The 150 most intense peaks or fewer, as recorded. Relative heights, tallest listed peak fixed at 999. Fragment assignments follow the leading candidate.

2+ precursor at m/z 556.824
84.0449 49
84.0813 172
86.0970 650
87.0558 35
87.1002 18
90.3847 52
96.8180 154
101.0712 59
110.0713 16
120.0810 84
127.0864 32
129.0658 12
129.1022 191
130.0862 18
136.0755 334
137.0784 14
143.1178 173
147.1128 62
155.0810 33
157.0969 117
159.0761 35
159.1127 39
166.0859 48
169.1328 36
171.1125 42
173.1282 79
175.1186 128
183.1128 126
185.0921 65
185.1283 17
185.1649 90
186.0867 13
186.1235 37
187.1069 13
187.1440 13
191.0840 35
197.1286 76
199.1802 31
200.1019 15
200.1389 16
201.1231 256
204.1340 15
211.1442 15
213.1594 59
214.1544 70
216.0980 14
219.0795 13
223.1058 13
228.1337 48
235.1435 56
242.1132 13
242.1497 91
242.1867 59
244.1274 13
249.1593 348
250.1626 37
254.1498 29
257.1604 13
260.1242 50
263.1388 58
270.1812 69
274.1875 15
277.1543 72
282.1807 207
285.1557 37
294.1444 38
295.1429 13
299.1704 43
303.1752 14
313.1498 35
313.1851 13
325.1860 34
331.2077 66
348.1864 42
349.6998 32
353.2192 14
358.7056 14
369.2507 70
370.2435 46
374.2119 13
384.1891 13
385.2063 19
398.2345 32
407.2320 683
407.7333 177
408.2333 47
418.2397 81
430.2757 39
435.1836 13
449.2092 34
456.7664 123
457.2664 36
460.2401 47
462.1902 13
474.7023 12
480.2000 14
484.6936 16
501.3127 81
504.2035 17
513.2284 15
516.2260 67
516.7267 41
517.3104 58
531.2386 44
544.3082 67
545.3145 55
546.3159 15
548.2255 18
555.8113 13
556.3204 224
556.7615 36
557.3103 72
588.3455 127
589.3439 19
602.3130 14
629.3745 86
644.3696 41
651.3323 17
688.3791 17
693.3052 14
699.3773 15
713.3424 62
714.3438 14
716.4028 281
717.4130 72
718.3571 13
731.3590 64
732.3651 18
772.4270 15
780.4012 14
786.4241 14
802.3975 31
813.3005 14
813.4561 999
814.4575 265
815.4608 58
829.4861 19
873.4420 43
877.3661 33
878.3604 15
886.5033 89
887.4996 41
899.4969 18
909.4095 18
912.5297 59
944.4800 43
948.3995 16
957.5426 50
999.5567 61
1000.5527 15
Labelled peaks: 175.1186 [y1 +R], 274.1875 [y2 +V], 331.2077 [y3 +G], 430.2757 [y4 +V], 501.3127 [y5 +A], 629.3745 [y6 +Q], 716.4028 [y7 +S], 358.7056 [y7²⁺], 813.4561 [y8 +P], 407.2320 [y8²⁺], 912.5297 [y9 +V], 456.7664 [y9²⁺], 999.5567 [y10 +S], 201.1231 [b2 +IS], 257.1604 [y2-NH3], 699.3773 [y7-NH3], 349.6998 [y7-H2O²⁺], 183.1128 [b2-H2O], 282.1807 [b3-H2O], 173.1282 [a2], 129.1022 [int. VG-CO], 143.1178 [int. AV-CO], 157.0969 [int. VG], 159.1127 [int. SV-CO], 169.1328 [int. VP-CO], 171.1125 [int. AV], 185.0921 [int. PS], 187.1069 [int. SV], 197.1286 [int. VP], 200.1019 [int. QA], 216.0980 [int. SQ], 228.1337 [int. AVG], 299.1704 [int. QAV], 313.1498 [int. PSQ], 384.1891 [int. PSQA], 84.0449 [Imm-Q-NH3], 86.0970 [Imm-L/I], 101.0712 [Imm-Q], 87.1002 [Imm-L/I iso1], 407.7333 [y8²⁺ iso1], 408.2333 [y8²⁺ iso2], 457.2664 [y9²⁺ iso1], 814.4575 [y8 iso1], 815.4608 [y8 iso2], 1000.5527 [y10 iso1]
Assignment: ISVPSQAVGVR
Probability: 0.99
Lower-ranked matches: nothing close
Molecular formula: C48H85N15O15
Monoisotopic mass: 1111.6350 Da
Matched intensity: 54%
Cleavages seen: 10 of 10
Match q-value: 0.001
Residues the ladder does not order: none

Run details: Protease used: trypsin. Acquisition details: instrument Q Exactive, fragmentation HCD.